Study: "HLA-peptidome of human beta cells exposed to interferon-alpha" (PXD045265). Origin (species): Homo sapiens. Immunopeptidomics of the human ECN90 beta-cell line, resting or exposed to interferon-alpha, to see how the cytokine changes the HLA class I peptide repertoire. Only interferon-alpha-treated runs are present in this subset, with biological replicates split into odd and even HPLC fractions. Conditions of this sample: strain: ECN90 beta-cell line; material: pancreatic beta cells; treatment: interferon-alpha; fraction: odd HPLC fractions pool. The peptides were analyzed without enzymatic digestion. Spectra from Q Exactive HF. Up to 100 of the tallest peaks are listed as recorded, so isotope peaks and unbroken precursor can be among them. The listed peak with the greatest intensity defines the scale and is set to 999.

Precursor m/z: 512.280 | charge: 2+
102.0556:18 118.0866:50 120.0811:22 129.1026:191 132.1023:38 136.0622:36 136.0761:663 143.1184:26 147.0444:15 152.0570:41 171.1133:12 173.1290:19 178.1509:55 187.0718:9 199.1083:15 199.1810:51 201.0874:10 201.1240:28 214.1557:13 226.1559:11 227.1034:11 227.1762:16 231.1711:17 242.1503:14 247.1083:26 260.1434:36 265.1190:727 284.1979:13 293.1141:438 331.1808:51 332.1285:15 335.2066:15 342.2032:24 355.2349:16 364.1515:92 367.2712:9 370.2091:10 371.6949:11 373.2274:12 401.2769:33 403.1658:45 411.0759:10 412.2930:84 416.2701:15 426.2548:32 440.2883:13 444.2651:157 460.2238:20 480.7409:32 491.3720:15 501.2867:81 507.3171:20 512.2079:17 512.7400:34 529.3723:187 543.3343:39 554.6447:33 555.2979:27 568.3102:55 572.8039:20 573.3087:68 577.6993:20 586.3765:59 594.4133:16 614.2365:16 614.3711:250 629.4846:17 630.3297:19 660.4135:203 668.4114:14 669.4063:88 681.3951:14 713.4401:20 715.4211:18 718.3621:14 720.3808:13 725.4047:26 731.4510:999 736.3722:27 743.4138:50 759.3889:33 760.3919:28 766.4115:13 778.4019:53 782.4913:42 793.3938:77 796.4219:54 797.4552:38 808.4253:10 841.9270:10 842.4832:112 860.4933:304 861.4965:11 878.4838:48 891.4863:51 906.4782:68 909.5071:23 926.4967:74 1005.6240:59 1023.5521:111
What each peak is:
m/z 102.0556: imm E
m/z 118.0866: y1
m/z 136.0761: imm Y
m/z 143.1184: int IG-CO
m/z 171.1133: int IG
m/z 201.0874: int EA
m/z 231.1711: y2
m/z 260.1434: int MK
m/z 265.1190: a2
m/z 284.1979: int IGL
m/z 293.1141: b2
m/z 331.1808: int AMK
m/z 332.1285: int EAM
m/z 364.1515: b3
m/z 373.2274: int MKI
m/z 401.2769: y4
m/z 412.2930: int KIGL
m/z 444.2651: int AMKI
m/z 460.2238: int EAMK
m/z 529.3723: y5
m/z 660.4135: y6
m/z 718.3621: b6-H2O
m/z 731.4510: y7
m/z 736.3722: b6
m/z 793.3938: b7
m/z 842.4832: y8-H2O
m/z 860.4933: y8
m/z 861.4965: y8 13C
m/z 878.4838: a8
m/z 906.4782: b8
m/z 1023.5521: prec
Best candidate: YEAMKIGLV
Conf.: 0.99
Modified residues: none; Chemical formula: C47H78N10O13S; Explained intensity: 66%; Species: Homo sapiens; Measured neutral mass: 1022.545 Da; Order taken from the database: none